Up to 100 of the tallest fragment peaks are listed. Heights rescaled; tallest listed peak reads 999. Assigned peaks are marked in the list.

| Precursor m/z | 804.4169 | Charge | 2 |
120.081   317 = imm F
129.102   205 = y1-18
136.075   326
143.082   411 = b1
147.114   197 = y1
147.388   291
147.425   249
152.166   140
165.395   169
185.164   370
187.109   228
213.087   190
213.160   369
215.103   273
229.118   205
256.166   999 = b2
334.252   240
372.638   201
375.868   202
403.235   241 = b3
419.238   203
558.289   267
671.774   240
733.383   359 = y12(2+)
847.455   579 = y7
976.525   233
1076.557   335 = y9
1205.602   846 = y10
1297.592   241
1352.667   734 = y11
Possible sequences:
* (+43.01)-VLFETQSDKLEQK (0.75)
Precursor neutral mass: 1606.819 Da

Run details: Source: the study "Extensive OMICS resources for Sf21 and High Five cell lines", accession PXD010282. Species listed for the study: Spodoptera frugiperda and Trichoplusia ni. Sample details: strain: High Five; material: cells; extract: tryptic peptides, high pH reversed-phase prefractionated; method: MaxQuant Andromeda peak list, HCD FTMS. The proteins underwent trypsin digestion. Peaks come from MaxQuant's processed lists, in which most multiply charged fragments are given as 1+.